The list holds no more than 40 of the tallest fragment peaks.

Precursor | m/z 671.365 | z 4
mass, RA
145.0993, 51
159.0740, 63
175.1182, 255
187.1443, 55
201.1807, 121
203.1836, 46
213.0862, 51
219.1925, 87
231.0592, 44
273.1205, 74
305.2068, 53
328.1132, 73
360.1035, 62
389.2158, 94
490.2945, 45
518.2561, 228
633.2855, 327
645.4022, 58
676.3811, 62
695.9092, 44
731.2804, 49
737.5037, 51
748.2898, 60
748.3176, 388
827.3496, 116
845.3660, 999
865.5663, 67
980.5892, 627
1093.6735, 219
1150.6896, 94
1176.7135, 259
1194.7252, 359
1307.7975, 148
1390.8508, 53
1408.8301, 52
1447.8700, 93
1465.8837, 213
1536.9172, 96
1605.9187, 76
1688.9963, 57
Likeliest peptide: [+304.2054]-K[+304.2054]QDITITGASTLPN[+0.9840]DEVDR
P(correct): 0.90
PTMs: an iTRAQ 8-plex tag on the N-terminus, an iTRAQ 8-plex tag on K1 and deamidation on N14; Chemical formula: C100[13C]14H192N30[15N]2O41; Cleavages seen: 14 of 18; Neutral mass: 2681.431 Da; Stretches of unproven order: T7-G8, S10-L12, V17-D18
Interpreted peaks: 175.1182 (y1); 389.2158 (y3); 518.2561 (y4); 633.2855 (y5); 748.3176 (y6); 845.3660 (y7); 737.5037 (b1); 865.5663 (b2); 980.5892 (b3); 1093.6735 (b4); 1194.7252 (b5); 1307.7975 (b6); 1465.8837 (b8); 1536.9172 (b9); 273.1205 (y2-NH3); 731.2804 (y6-NH3); 827.3496 (y7-H2O); 1176.7135 (b5-H2O); 645.4022 (b6-H2O++); 1390.8508 (b7-H2O); 1447.8700 (b8-H2O); 1605.9187 (b10-H2O); 159.0740 (int(TG)); 213.0862 (int(PN[+0.9840])); 231.0592 (int(N[+0.9840]D)); 328.1132 (int(PN[+0.9840]D)); 360.1035 (int(N[+0.9840]DE))

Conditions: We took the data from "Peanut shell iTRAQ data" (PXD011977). The sample analysed here came from Arachis hypogaea. Proteins were cut into peptides with trypsin. Mass spectrometer: TripleTOF 5600.